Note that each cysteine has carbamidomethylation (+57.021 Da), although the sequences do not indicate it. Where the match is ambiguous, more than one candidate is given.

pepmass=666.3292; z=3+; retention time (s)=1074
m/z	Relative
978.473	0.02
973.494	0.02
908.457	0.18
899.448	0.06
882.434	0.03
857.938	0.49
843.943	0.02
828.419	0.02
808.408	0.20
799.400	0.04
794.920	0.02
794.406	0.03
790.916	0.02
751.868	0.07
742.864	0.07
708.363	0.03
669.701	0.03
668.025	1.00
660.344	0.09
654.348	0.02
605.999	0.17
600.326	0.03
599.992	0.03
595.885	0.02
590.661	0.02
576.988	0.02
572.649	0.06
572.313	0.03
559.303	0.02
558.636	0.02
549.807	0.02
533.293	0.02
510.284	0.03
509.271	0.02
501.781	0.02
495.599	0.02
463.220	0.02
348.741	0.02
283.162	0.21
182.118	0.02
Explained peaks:
  978.473 y9
  790.916 y16++
  510.284 b12++
  708.363 b16++
  751.868 b17++
  808.408 b18++
  857.938 b19++
  908.457 b20++
  882.434 y19-H2O++
  549.807 b13-H2O++
  742.864 b17-H2O++
  799.400 b18-H2O++
  899.448 b20-H2O++
  660.344 parent-H2O+++
Best candidate: SKGGSGGKTTGTPPDSSLVTY - good, 90%
PTMs: none
Calculated monoisotopic mass: 1995.9749 Da
Error: -4.6 ppm
Backbone bonds with an ion: 7 of 20
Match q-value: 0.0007
Source protein: Dynactin subunit 2 (DCTN2, Q13561)
Neutral mass: 1995.966 Da
Peptide ends: one end was not made by the enzyme

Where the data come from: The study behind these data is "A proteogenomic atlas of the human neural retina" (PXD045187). The sample originates from Homo sapiens. Proteogenomic atlas of the healthy human neural retina, combining long-read RNA sequencing, whole-genome sequencing and shotgun proteomics to find novel transcript and protein isoforms. Neural retina from three donors without visual impairment was digested with several proteases to maximise coverage and searched against a custom database of predicted novel open reading frames. Experimental condition: material: neural retina; clinical group: healthy (no visual impairment). Enzymatic digestion was performed using chymotrypsin. Instrument | timsTOF Pro 2.